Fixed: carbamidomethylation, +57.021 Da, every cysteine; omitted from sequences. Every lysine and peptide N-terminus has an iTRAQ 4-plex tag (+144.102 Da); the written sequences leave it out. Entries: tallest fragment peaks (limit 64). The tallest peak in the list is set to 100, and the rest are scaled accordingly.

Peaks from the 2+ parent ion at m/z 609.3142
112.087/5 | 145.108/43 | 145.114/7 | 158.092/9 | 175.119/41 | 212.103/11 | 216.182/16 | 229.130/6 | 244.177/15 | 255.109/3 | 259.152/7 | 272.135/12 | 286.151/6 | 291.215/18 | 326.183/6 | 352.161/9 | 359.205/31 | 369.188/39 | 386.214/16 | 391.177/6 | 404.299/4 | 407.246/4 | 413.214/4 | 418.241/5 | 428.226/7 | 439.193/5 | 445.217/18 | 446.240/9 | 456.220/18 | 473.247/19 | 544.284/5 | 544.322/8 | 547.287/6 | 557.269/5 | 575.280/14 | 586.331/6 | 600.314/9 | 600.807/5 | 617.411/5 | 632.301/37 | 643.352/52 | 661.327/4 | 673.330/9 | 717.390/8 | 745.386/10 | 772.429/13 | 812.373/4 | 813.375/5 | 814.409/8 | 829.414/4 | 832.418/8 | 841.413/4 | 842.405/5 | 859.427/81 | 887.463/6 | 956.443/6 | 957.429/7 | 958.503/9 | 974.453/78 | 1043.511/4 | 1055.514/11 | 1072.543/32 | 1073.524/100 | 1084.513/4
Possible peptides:
#1 VDSEGISPNR 0.99
Mods: only the fixed ones
Share of listed intensity explained: 67%
Backbone bonds with an ion: 8 of 9
Order not shown by the fragments: P8-N9
Peak identities: 112.087 is Imm-R-17 | 145.108 is cleaved tag | 158.092 is y1-17 | 175.119 is y1 | 212.103 is PN internal | 216.182 is a1 | 244.177 is b1 | 272.135 is y2-17 | 359.205 is b2 | 369.188 is y3-17 | 386.214 is y3 | 418.241 is a3 | 428.226 is b3-18 | 446.240 is b3 | 456.220 is y4-17 | 473.247 is y4 | 547.287 is a4 | 557.269 is b4-18 | 575.280 is b4 | 586.331 is y5 | 600.314 is parent-18^2+ | 600.807 is parent-17^2+ | 632.301 is b5 | 643.352 is y6 | 717.390 is a6 | 745.386 is b6 | 814.409 is b7-18 | 832.418 is b7 | 841.413 is y8-18 | 842.405 is y8-17 | 859.427 is y8 | 956.443 is y9-18 | 957.429 is y9-17 | 974.453 is y9 | 1043.511 is b9

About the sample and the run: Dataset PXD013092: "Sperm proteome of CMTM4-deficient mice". The sample was prepared from Mus musculus. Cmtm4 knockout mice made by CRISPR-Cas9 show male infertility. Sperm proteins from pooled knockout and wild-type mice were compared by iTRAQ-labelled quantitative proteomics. Sample conditions: material: sperm; itraq mix: Cmtm4 knockout and wild type. Digestion of the proteins employed trypsin. Data acquired on Q Exactive.